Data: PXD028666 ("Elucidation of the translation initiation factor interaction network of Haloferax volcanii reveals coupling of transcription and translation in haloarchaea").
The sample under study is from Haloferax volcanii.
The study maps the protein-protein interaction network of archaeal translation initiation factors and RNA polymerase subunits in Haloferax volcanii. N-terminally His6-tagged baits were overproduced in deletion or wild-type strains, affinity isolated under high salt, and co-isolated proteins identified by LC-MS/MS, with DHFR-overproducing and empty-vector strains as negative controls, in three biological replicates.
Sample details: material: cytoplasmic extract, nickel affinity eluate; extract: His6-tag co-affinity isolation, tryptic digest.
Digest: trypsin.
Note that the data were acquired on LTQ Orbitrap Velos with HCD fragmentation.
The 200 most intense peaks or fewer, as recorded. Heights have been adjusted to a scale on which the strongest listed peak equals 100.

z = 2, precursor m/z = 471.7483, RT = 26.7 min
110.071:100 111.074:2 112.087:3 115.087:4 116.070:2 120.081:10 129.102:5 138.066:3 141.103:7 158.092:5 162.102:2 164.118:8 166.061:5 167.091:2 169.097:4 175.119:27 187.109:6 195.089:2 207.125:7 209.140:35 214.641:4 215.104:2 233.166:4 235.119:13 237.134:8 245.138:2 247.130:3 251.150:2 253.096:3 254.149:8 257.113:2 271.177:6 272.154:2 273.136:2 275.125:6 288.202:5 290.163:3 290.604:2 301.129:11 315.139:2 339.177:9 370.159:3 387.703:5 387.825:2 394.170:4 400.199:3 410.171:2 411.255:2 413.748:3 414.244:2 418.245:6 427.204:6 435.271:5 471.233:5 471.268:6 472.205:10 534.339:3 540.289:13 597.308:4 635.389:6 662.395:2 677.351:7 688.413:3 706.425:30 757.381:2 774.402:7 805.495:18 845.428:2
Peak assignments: 175.12 y1 +R, 427.20 y3 +HD, 540.29 y4 +L, 677.35 y5 +H, 339.18 y5²⁺, 774.40 y6 +P, 387.70 y6²⁺, 169.10 b2 +PA, 158.09 y1-NH3, 757.38 y6-NH3, 141.10 a2, 207.13 int. PH-CO, 235.12 int. PH, 251.15 int. HL, 253.10 int. HD, 110.07 imm(H), 112.09 imm(R-NH3), 111.07 imm(H)+i
Match: PAPHLHDR (confidence 0.99)
Theoretical neutral mass: 941.4831 Da
Explained intensity: 44%
Bond coverage: 5 of 7
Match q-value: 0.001
Residues whose order the peaks leave open: P1-A2, H6-D7